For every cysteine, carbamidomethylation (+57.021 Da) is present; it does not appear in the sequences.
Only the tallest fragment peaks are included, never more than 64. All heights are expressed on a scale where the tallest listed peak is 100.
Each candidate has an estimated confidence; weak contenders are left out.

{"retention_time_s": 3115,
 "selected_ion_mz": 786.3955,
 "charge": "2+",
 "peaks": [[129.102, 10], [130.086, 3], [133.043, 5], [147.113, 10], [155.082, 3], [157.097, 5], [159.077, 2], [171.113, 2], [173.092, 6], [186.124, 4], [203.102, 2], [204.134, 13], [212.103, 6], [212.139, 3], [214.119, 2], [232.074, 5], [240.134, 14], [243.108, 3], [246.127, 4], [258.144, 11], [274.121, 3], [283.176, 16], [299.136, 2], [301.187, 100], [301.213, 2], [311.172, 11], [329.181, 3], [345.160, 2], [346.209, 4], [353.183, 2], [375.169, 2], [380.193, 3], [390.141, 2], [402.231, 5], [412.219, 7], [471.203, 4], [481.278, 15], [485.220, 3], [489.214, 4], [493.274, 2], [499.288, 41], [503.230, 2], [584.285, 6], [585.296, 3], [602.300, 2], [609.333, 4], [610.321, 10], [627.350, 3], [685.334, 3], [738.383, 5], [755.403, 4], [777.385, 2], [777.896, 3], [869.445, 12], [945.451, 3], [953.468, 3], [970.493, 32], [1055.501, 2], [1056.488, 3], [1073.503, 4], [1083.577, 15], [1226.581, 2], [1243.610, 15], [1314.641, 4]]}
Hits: {"VGTACLTNQQPTPGK": "very high"}
Chemical formula: C65H110N20O23S
Error: -0.6 ppm
Share of listed intensity explained: 91%
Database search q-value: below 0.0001
Neutral mass: 1570.776 Da
Peak labels: 147.113 y1; 204.134 y2; 301.187 y3; 402.231 y4; 499.288 y5; 627.350 y6; 755.403 y7; 869.445 y8; 970.493 y9; 1083.577 y10; 1243.610 y11; 1314.641 y12; 157.097 b2; 258.144 b3; 329.181 b4; 489.214 b5; 602.300 b6; 945.451 b9; 1073.503 b10; 130.086 y1-NH3; 186.124 y2-H2O; 283.176 y3-H2O; 481.278 y5-H2O; 609.333 y6-H2O; 610.321 y6-NH3; 738.383 y7-NH3; 953.468 y9-NH3; 1226.581 y11-NH3; 240.134 b3-H2O; 311.172 b4-H2O; 471.203 b5-H2O; 584.285 b6-H2O; 685.334 b7-H2O; 1055.501 b10-H2O; 1056.488 b10-NH3; 129.102 a2; 777.385 precursor-H2O++; 155.082 internal-PG; 159.077 internal-GT; 173.092 internal-TA; 232.074 internal-AC; 243.108 internal-NQ; 246.127 internal-CL-CO; 274.121 internal-CL; 345.160 internal-ACL; 353.183 internal-PTPG; 375.169 internal-CLT; 390.141 internal-GTAC; 133.043 Imm-C(cam)

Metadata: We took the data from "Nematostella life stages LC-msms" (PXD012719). The sample is from Nematostella vectensis. The proteins were cleaved with trypsin. For these measurements the instrument was Q Exactive and fragmentation was done by HCD.